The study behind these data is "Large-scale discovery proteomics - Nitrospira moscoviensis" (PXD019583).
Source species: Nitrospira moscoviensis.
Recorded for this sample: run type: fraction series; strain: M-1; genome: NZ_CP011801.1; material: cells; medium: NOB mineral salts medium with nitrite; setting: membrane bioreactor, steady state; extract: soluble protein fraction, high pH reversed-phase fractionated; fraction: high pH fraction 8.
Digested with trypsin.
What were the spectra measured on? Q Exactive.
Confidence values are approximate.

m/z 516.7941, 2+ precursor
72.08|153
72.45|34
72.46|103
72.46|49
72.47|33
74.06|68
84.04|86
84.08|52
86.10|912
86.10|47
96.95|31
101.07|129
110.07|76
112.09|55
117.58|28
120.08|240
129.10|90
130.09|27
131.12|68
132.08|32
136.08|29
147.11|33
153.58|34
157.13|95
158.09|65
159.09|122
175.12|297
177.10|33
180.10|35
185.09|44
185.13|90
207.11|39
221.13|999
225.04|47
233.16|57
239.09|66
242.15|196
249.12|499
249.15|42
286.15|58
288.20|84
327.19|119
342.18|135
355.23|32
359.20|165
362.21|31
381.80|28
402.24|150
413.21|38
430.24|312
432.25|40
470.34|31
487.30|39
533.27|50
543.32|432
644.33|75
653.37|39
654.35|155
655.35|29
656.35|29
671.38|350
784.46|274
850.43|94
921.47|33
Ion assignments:
mz,ion
175.12,y1 +R
359.20,y3 +PS
430.24,y4 +A
543.32,y5 +L
671.38,y6 +Q
784.46,y7 +I
249.12,b2 +TF
362.21,b3 +I
158.09,y1-NH3
342.18,y3-NH3
413.21,y4-NH3
207.11,y4-NH3^2
653.37,y6-H2O
654.35,y6-NH3
327.19,y6-H2O^2
74.06,a1
221.13,a2
157.13,internal LA-CO
185.09,internal PS
185.13,internal LA
242.15,internal IQ
355.23,internal IQL
84.04,Imm-Q-NH3
86.10,Imm-L/I
101.07,Imm-Q
112.09,Imm-R-NH3
120.08,Imm-F
Plausible peptides:
1. TFIQLAPSR, 0.99
Monoisotopic mass: 1031.5764 Da
Intensity explained: 74%
From protein: histidine kinase (NITMOv2_1387, A0A0K2GAB1)
Protein's organism: Nitrospira moscoviensis
Order taken from the database: T1-F2, P7-S8